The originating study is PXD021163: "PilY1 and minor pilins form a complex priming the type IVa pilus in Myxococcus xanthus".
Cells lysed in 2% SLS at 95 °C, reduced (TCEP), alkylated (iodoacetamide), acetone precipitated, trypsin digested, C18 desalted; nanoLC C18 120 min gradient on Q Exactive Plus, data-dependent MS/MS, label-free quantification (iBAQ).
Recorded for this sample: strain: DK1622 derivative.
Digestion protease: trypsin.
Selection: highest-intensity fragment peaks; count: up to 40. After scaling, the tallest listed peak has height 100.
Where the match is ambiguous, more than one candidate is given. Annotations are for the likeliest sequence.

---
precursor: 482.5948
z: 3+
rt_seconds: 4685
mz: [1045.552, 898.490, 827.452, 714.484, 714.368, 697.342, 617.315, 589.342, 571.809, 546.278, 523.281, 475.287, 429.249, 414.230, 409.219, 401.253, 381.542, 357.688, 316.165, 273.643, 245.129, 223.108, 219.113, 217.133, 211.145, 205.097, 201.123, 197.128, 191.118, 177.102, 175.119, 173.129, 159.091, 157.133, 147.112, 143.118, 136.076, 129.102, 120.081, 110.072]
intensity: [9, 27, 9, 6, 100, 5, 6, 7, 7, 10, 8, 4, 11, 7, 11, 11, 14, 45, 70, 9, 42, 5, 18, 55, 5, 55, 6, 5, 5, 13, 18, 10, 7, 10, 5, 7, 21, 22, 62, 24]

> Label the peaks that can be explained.
y1 +R at 175.119; y3 +SF at 409.219; y4 +H at 546.278; y4(2+) at 273.643; y5 +A at 617.315; y6 +P at 714.368; y6(2+) at 357.688; y7 +L at 827.452; y7(2+) at 414.230; y8 +A at 898.490; y9 +F at 1045.552; y9(2+) at 523.281; y10(2+) +P at 571.809; y10(3+) at 381.542; b2 +FG at 205.097; y6-17 at 697.342; a2 at 177.102; int. FA-28 at 191.118; int. VP at 197.128; int. LP at 211.145; int. PF-28 at 217.133; int. FA at 219.113; int. PF at 245.129; int. PFA at 316.165; int. PFAL at 429.249; Imm-H at 110.072; Imm-F at 120.081

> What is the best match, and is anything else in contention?
FGVPFALPAHSFR
Assignment confidence: confident
Competing matches: nothing close